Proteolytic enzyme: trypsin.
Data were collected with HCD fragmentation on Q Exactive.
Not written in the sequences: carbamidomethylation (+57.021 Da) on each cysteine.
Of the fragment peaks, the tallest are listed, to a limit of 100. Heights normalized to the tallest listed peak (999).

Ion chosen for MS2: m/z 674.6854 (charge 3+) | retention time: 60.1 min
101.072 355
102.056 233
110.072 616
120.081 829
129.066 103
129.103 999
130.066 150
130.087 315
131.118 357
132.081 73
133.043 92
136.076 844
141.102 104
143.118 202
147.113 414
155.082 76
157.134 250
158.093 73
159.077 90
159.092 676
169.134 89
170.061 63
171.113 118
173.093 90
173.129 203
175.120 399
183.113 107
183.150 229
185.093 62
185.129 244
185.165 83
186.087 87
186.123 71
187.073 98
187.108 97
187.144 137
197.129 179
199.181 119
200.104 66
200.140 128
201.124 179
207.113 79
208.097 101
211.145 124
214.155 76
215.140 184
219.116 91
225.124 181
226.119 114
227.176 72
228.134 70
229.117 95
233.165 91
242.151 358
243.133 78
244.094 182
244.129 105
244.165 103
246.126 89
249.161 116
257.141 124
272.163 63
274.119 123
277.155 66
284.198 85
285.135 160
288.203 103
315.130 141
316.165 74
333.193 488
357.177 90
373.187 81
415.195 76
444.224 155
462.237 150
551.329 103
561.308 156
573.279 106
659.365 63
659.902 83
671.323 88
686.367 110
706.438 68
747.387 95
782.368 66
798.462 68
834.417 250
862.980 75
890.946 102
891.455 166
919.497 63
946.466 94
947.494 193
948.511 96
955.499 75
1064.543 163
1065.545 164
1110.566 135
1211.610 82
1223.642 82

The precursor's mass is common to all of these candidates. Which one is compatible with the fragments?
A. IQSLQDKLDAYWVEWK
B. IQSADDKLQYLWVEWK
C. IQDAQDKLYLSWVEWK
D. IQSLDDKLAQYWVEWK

C: IQDAQDKLYLSWVEWK. b and y ions matched to peaks: 7 for A, 7 for B, 12 for C and 7 for D.

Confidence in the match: 99%
Matched peaks: 147.11 (y1); 333.19 (y2); 462.24 (y3); 561.31 (y4); 747.39 (y5); 834.42 (y6); 947.49 (y7); 1110.57 (y8); 1223.64 (y9); 890.95 (y14(2+)); 242.15 (b2); 357.18 (b3); 129.10 (y1-H2O); 130.09 (y1-NH3); 316.17 (y2-NH3); 444.22 (y3-H2O); 946.47 (y15-NH3(2+)); 225.12 (b2-NH3); 782.37 (b7-NH3); 214.16 (a2); 315.13 (int(QDA)); 373.19 (int(SWV)); 415.20 (int(WVE)); 101.07 (imm. Q); 102.06 (imm. E); 136.08 (imm. Y); 159.09 (imm. W); 891.46 (y14(2+) isotope)